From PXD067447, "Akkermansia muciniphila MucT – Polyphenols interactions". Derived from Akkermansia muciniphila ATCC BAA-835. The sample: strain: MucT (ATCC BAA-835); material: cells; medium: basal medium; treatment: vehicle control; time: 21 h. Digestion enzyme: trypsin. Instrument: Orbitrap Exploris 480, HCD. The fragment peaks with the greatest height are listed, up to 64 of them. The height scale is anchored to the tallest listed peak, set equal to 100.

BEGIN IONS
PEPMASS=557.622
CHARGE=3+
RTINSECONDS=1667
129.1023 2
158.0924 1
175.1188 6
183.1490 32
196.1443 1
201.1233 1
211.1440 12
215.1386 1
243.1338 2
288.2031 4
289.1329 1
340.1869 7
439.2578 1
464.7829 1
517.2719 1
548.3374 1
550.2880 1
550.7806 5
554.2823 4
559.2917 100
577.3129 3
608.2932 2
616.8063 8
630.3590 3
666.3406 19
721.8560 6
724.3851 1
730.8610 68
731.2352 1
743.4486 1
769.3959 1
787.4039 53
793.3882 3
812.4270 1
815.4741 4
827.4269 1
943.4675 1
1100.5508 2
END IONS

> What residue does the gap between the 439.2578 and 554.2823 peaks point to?
The peaks are 115.0245 apart, matching aspartate (D) with residue mass 115.0269.

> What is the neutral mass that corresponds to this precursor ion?
1669.844 Da, i.e. (m/z − 1.00728) × 3.

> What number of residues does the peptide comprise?
It contains 15 residues.

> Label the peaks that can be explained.
y10(2+) at 559.29, y13(2+) at 730.86, y14(2+) at 787.40, a2 at 183.15, y12(2+) at 666.34, b2 at 211.14, y11(2+) at 616.81, b3 at 340.19, y13-H2O(2+) at 721.86, y1 at 175.12, y10-NH3(2+) at 550.78, b5 at 554.28, y7 at 793.39, y5 at 577.31, internal LE at 243.13, y10-NH3 at 1100.55, y11-NH3(2+) at 608.29, y2-NH3 at 289.13, y10-H2O(2+) at 550.29, b4 at 439.26, internal SL at 201.12, y1-NH3 at 158.09, internal LE-CO at 215.14

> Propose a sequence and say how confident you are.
{"PLEVDPARSESLAMR": "99%"}

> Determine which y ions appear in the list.
y1, y5, y7, y10, y11, y12, y13 and y14.